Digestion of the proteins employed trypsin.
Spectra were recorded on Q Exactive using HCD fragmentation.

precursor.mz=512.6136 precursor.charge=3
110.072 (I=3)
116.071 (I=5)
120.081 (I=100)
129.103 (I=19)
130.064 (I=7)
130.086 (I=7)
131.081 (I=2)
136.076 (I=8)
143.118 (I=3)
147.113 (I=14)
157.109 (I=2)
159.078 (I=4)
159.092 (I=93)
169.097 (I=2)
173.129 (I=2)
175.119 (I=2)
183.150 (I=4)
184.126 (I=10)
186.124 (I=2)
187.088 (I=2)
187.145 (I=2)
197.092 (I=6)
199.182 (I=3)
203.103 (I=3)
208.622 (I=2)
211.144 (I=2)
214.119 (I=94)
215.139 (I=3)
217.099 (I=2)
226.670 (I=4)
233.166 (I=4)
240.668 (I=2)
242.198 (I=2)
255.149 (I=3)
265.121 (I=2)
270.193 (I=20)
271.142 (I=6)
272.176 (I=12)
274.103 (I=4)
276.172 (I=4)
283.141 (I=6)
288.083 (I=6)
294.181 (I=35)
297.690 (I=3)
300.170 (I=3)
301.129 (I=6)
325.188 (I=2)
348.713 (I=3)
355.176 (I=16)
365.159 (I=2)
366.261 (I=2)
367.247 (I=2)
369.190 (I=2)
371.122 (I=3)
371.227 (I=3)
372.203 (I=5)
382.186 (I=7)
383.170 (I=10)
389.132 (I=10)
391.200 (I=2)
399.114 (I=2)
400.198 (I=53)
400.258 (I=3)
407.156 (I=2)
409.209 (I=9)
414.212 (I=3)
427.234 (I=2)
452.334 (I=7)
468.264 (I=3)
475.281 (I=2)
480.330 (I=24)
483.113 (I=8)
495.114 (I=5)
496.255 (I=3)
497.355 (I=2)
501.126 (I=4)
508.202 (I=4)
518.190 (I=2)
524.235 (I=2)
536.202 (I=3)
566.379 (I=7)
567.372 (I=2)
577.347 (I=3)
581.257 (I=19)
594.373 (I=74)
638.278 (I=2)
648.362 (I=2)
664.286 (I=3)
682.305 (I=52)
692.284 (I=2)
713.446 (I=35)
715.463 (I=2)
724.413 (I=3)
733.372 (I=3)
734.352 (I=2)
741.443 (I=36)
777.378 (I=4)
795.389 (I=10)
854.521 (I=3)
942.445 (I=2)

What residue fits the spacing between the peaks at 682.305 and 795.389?
The spacing of 113.084 matches leucine or isoleucine (L/I), whose residue mass is 113.084.

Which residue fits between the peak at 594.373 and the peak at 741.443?
The residue matching the gap of 147.070 is phenylalanine (F), residue mass 147.068.

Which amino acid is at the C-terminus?
Lysine [K].

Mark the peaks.
120.081 Imm-F; 129.103 y1-H2O; 130.086 y1-NH3; 131.081 int TG-CO; 147.113 y1; 159.078 int TG; 175.119 b3-H2O^2+; 183.150 int LP-CO; 184.126 b3^2+; 187.145 int LT-CO; 211.144 int LP; 215.139 int LT; 240.668 b4^2+; 242.198 a2; 270.193 b2; 274.103 int TGD; 276.172 y2-H2O; 288.083 int GDD; 294.181 y2; 297.690 b5^2+; 325.188 int PLN; 367.247 b3; 371.227 b6^2+; 389.132 int TGDD; 391.200 y3-H2O; 409.209 y3; 452.334 a4; 480.330 b4; 524.235 y4; 566.379 a5; 577.347 b5-NH3; 581.257 y5; 594.373 b5; 682.305 y6; 713.446 a6; 724.413 b6-NH3; 741.443 b6; 777.378 y7-H2O; 795.389 y7; 854.521 b7

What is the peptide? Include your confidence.
RLPLNFLTGDDFK (confidence 0.99)

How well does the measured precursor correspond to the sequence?
+3.0 ppm, based on a calculated m/z of 512.6121.

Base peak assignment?
Ion Imm-F is the peak at m/z 120.081: the immonium ion of phenylalanine.

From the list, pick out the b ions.
b2, b3, b4, b5, b6 and b7.